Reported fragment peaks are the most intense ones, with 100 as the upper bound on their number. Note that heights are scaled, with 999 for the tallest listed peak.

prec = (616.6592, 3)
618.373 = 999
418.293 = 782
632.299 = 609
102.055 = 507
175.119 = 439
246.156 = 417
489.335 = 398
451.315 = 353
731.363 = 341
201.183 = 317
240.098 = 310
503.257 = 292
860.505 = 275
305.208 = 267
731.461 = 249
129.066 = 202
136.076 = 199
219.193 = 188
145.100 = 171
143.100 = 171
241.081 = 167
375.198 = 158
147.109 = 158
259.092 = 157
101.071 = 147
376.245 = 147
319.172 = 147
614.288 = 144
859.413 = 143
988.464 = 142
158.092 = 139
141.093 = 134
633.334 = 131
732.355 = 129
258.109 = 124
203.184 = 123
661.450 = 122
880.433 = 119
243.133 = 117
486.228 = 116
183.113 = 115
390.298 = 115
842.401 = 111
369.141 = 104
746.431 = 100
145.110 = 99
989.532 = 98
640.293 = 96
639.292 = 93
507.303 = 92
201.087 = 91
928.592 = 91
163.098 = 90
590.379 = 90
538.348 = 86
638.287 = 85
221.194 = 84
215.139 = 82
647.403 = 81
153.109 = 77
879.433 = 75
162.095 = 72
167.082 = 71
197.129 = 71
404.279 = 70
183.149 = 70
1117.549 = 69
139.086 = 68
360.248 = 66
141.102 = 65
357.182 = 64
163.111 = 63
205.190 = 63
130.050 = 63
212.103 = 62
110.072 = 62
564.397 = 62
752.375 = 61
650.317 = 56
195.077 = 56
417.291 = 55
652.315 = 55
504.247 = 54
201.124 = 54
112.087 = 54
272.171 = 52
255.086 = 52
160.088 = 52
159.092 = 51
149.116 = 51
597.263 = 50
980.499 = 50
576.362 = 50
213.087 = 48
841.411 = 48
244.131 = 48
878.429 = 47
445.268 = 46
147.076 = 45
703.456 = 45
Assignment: [+304.2054]-IAQ[+0.9840]LEEQVEQEAR
Reliability: almost certain
Modifications: an iTRAQ 8-plex tag on the N-terminus and deamidation on Q3
Chemical formula: C71[13C]7H130N21[15N]O29
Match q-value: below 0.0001
Observed mass: 1846.956 Da
Stretches of unproven order: none
What each peak is: 175.119 = y_1 | 246.156 = y_2 | 375.198 = y_3 | 503.257 = y_4 | 632.299 = y_5 | 731.363 = y_6 | 859.413 = y_7 | 988.464 = y_8 | 418.293 = b_1 | 489.335 = b_2 | 618.373 = b_3 | 731.461 = b_4 | 860.505 = b_5 | 989.532 = b_6 | 158.092 = y_1-NH3 | 357.182 = y_3-H2O | 486.228 = y_4-NH3 | 614.288 = y_5-H2O | 841.411 = y_7-H2O | 842.401 = y_7-NH3 | 390.298 = a_1 | 590.379 = a_3 | 201.087 = internal-AQ[+0.9840] | 215.139 = internal-Q[+0.9840]L-CO | 240.098 = internal-EQ-H2O | 241.081 = internal-EE-H2O | 243.133 = internal-Q[+0.9840]L | 258.109 = internal-EQ | 259.092 = internal-EE | 101.071 = imm(Q) | 102.055 = imm(E) | 112.087 = imm(R-NH3)

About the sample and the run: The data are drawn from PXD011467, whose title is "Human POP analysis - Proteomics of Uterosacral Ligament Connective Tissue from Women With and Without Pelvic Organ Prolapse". The analysed material came from Homo sapiens. Sample conditions: material: uterosacral ligament connective tissue. Proteolysis was carried out with trypsin. Measured on Q Exactive.